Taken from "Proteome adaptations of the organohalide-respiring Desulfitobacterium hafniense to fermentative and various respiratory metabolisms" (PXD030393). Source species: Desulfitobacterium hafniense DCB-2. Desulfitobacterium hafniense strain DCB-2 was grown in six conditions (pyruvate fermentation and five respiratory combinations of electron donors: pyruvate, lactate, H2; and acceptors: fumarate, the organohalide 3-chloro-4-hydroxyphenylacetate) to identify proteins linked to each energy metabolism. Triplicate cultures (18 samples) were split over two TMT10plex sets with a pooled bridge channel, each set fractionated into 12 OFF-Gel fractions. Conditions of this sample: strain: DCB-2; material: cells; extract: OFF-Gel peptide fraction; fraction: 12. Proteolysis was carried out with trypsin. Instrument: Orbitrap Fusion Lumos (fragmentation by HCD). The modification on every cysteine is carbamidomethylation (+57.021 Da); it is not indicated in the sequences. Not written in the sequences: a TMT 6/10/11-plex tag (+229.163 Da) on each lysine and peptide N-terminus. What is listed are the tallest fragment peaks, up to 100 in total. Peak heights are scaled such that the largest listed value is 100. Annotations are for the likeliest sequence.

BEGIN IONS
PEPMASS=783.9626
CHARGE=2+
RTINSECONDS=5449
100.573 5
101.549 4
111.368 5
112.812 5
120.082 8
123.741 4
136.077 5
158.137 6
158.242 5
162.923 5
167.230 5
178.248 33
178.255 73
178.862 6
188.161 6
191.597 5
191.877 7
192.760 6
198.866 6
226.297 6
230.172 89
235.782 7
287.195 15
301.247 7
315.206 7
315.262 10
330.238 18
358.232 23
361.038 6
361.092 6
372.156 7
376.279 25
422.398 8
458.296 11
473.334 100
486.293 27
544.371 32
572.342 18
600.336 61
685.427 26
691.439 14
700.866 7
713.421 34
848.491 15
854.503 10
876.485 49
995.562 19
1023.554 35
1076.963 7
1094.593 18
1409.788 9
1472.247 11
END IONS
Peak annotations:
* 120.082 = imm. F
* 136.077 = imm. Y
* 230.172 = tag ion
* 287.195 = b1
* 330.238 = a2
* 358.232 = b2
* 376.279 = y1
* 458.296 = a3
* 473.334 = y2
* 486.293 = b3
* 544.371 = y3
* 572.342 = a4
* 600.336 = b4
* 685.427 = a5
* 691.439 = y4
* 713.421 = b5
* 848.491 = a6
* 854.503 = y5
* 876.485 = b6
* 995.562 = a7
* 1023.554 = b7
* 1094.593 = b8
Proposed sequence: GAQNIYFAPK [secure]
Formula: C68[13C]8H117N15[15N]2O18 | Monoisotopic mass: 1565.8972 Da | Precursor mass error: +8.6 ppm | Cleavages seen: 9 of 9 | Source protein: Putative cell wall binding repeat 2-containing protein (Dhaf_4483, B8FWI6) | Protein positions: 1063-1072 | Measured neutral mass: 1565.911 Da | Order not shown by the fragments: none